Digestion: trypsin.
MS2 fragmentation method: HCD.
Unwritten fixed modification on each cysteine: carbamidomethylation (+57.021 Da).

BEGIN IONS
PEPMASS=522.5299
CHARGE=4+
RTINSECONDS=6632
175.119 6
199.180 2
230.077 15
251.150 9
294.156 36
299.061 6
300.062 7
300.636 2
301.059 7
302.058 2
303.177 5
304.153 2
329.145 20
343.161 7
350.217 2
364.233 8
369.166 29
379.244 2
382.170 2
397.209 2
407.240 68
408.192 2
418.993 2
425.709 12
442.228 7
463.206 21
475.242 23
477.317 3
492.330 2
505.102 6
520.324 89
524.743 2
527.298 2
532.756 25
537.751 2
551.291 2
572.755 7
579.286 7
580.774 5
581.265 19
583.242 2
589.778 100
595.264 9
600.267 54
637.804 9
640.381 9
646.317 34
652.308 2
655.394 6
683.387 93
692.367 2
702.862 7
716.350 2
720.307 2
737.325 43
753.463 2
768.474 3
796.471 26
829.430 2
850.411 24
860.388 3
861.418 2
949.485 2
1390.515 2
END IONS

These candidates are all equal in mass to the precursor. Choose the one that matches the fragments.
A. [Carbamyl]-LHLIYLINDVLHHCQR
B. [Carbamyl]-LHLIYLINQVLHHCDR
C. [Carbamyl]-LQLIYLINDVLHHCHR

A, which is [Carbamyl]-LHLIYLINDVLHHCQR. The number of matched b and y ions is 20 for A, 10 for B and 1 for C.

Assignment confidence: 0.99
Assignments:
| m/z | ion |
|---|---|
| 589.778 | y9(2+) |
| 683.387 | b5 |
| 520.324 | b4 |
| 407.240 | b3 |
| 600.267 | y4 |
| 737.325 | y5 |
| 294.156 | b2 |
| 646.317 | y10(2+) |
| 369.166 | y5(2+) |
| 796.471 | b6 |
| 532.756 | y8(2+) |
| 850.411 | y6 |
| 475.242 | y7(2+) |
| 463.206 | y3 |
| 329.145 | int NDV |
| 581.265 | y9-NH3(2+) |
| 230.077 | int ND |
| 425.709 | y6(2+) |
| 637.804 | y10-NH3(2+) |
| 251.150 | int HL |
| 364.233 | int HLI |
| 702.862 | y11(2+) |
| 343.161 | int IND |
| 442.228 | int INDV |
| 175.119 | y1 |
| 655.394 | a5 |
| 580.774 | y9-H2O(2+) |
| 303.177 | y2 |
| 768.474 | a6 |
| 300.636 | y4(2+) |
| 379.244 | a3 |
| 949.485 | y7 |
| 583.242 | y4-NH3 |
| 350.217 | int VLH |
| 492.330 | a4 |
| 527.298 | int HLIY |